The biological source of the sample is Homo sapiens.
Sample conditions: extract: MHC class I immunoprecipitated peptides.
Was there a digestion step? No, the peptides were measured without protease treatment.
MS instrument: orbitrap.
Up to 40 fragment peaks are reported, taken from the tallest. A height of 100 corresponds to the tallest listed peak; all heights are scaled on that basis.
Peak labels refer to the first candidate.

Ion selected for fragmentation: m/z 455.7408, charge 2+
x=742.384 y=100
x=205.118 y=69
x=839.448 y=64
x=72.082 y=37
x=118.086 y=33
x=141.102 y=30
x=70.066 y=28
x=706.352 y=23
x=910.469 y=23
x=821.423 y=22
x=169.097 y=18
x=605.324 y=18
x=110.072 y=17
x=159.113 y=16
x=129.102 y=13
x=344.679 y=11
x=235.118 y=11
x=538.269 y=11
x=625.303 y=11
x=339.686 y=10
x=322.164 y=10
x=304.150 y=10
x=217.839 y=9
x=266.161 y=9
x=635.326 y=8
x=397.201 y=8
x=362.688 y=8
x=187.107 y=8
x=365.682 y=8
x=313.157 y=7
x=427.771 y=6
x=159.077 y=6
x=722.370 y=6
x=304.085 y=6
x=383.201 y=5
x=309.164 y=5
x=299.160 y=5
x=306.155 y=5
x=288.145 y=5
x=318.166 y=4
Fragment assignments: imm(P) = 70.066, imm(V) = 72.082, imm(H) = 110.072, y1 = 118.086, a2 = 141.102, internal SA = 159.077, b2 = 169.097, y2-H2O = 187.107, y2 = 205.118, internal PH = 235.118, internal HK = 266.161, b3-H2O = 288.145, b3 = 306.155, b6-H2O(2+) = 309.164, b6(2+) = 318.166, b7-H2O(2+) = 344.679, y7-H2O(2+) = 362.688, b8(2+) = 397.201, y6 = 605.324, b6 = 635.326, y7 = 742.384, y8-H2O = 821.423, prec = 910.469
Possible peptides:
1) APHKNSASV - 99%
Formula: C38H63N13O13
Theoretical neutral mass: 909.4668 Da
Backbone bonds with an ion: 5 of 8
Species: Homo sapiens